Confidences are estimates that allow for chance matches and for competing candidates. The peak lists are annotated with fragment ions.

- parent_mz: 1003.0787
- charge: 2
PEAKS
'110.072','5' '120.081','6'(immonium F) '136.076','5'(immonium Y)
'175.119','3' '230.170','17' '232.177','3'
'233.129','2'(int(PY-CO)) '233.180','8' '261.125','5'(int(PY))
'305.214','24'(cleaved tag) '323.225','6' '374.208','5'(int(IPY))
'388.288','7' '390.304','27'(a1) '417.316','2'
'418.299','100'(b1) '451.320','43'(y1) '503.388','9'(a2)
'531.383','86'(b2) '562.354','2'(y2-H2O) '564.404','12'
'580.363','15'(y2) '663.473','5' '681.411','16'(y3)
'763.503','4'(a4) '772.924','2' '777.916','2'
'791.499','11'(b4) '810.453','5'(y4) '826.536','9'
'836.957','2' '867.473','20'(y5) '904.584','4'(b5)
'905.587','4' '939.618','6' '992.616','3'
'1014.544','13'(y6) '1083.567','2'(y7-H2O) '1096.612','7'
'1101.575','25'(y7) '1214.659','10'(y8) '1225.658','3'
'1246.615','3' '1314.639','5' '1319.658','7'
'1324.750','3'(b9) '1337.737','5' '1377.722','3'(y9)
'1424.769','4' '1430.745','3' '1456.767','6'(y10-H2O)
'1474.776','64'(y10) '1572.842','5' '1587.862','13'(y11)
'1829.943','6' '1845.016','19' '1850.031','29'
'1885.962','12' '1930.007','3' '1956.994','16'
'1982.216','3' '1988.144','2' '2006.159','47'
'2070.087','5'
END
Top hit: (tmtpro)-IIPYLSFGETEK(tmtpro)
Reliability: 99%
Not ruled out: -
Mods: a TMTpro tag on the N-terminus and a TMTpro tag on K12; Error: -0.0 ppm; Cleavages seen: 11 of 11; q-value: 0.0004; Measured neutral mass: 2004.143 Da

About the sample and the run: The material is from Python bivittatus. The sample: material: heart ventricle tissue; mixed: pooled feeding timepoints (TMT multiplex). The proteins underwent trypsin digestion. Run on Q Exactive HF-X. Fragment peaks have been charge-reduced to 1+ wherever their charge could be determined.